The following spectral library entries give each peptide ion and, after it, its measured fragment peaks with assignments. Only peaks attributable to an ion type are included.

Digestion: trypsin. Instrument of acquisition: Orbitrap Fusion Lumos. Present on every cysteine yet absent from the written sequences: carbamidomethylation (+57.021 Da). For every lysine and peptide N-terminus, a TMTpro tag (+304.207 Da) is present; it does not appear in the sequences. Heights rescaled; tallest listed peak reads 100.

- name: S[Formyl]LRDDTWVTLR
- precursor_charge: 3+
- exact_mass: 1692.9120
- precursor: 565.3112
159.091 | 26 = imm W; 175.119 | 91 = y1; 215.139 | 14 = int TL; 271.177 | 17 = y2-NH3; 288.203 | 12 = y2
305.212 | 8 = whole tag; 345.216 | 11 = b3^2; 372.224 | 13 = y3-NH3; 389.250 | 29 = y3; 394.218 | 6 = b4-NH3^2
402.730 | 18 = b4^2; 420.242 | 13 = b1; 460.244 | 85 = b5^2; 488.319 | 40 = y4; 603.805 | 27 = b7^2
653.343 | 26 = b8^2; 674.396 | 35 = y5; 694.859 | 17 = b9-H2O^2; 775.443 | 100 = y6; 873.449 | 6 = y7-NH3
890.471 | 27 = y7; 902.459 | 11 = b5-NH3; 1005.497 | 29 = y8
END
Confidence in the match: 0.90

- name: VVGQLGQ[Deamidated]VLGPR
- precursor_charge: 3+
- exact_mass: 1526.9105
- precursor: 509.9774
175.119 | 6 = y1; 186.087 | 9 = int GQ; 187.071 | 7 = int GQ[Deamidated]; 255.145 | 11 = y2-NH3; 272.172 | 4 = y2
286.140 | 6 = int GQ[Deamidated]V; 300.154 | 4 = int LGQ[Deamidated]; 305.216 | 6 = whole tag; 312.166 | 17 = y3-NH3; 329.193 | 36 = y3
376.288 | 13 = a1; 404.283 | 66 = b1; 425.252 | 10 = y4-NH3; 442.276 | 38 = y4; 503.351 | 63 = b2
541.345 | 37 = y5; 560.373 | 36 = b3; 660.436 | 16 = a4; 670.388 | 16 = y6; 688.432 | 69 = b4
727.408 | 100 = y7; 784.482 | 2 = b5-NH3; 801.519 | 5 = b5; 840.493 | 27 = y8; 987.580 | 6 = b7
1008.547 | 2 = y10-NH3; 1025.575 | 3 = y10
END
Confidence in the match: 0.99